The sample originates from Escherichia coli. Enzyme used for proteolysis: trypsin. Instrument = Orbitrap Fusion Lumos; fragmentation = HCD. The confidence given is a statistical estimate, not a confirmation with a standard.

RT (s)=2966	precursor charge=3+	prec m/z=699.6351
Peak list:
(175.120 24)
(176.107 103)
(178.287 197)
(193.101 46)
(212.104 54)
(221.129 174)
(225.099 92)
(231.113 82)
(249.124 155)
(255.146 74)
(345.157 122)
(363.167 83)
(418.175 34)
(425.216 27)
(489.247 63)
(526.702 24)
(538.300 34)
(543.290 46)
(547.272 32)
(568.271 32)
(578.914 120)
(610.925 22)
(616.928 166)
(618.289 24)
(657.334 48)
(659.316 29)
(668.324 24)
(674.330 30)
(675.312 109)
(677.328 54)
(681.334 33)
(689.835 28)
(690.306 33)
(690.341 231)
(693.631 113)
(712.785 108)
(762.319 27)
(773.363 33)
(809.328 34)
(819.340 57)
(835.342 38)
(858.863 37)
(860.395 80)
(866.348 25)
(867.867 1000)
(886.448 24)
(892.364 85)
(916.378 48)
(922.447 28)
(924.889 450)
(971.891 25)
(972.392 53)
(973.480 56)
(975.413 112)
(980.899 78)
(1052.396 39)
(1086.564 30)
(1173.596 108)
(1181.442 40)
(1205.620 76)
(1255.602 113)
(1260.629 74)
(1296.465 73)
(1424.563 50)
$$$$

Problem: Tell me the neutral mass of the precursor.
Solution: Applying (m/z − 1.00728) × 3 yields 2095.883 Da.

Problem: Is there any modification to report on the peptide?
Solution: Modified: yes (carbamidomethylation on C10 and carbamidomethylation on C12).

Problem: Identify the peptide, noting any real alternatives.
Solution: FTNPNVKDEC(cam)GC(cam)GESFHV (prob. 99%)

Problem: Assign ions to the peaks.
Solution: 867.867 [y15++], 924.889 [y16++], 221.129 [a2], 616.928 [y16+++], 249.124 [b2], 345.157 [b3-H2O], 578.914 [y15+++], 693.631 [prec-H2O+++], 975.413 [y17++], 675.312 [y6], 712.785 [y12++], 892.364 [y8], 363.167 [b3], 231.113 [b2-H2O], 255.146 [y2], 1296.465 [y11], 489.247 [y4], 819.340 [y14++], 212.104 [int(NP)], 1424.563 [y12], 916.378 [y16-NH3++], 1181.442 [y10], 1052.396 [y9], 835.342 [y7], 858.863 [y15-H2O++], 418.175 [y7++], 762.319 [y13++], 425.216 [int(NPNV)], 618.289 [y5], 526.702 [y9++]